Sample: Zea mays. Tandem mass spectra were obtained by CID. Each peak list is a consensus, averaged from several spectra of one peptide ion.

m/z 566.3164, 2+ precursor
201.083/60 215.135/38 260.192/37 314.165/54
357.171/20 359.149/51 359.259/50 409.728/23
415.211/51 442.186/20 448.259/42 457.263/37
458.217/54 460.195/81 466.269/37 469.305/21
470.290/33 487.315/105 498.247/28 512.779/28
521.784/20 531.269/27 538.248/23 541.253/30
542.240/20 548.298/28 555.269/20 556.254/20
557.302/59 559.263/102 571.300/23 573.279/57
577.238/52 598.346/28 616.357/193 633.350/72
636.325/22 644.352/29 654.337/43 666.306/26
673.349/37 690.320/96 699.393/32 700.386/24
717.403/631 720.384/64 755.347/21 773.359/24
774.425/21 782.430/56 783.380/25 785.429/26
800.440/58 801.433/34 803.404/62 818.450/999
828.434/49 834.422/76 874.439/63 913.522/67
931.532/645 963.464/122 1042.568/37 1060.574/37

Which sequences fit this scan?
AELTTEQVLK
Confidence in the match: 0.99

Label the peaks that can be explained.
y7 (818.450), y8 (931.532), y6 (717.403), y5 (616.357), y4 (487.315), internal TTEQ (460.195), y8-H2O (913.522), b2 (201.083), precursor-H2O^2+ (557.302), y7-H2O (800.440), internal TEQV (458.217), b3 (314.165), b4 (415.211), internal TEQ (359.149), y3 (359.259), internal LT (215.135), y8^2+ (466.269), y9-H2O (1042.568), y8-H2O^2+ (457.263), y9 (1060.574), y2 (260.192), y7-H2O iso1 (801.433), y4-NH3 (470.290), y6-H2O (699.393), y5-H2O (598.346), b5-H2O (498.247), y6-H2O iso1 (700.386), b7 (773.359), y7^2+ (409.728), b7-H2O (755.347), y4-H2O (469.305), y9-H2O^2+ (521.784), internal EQV (357.171)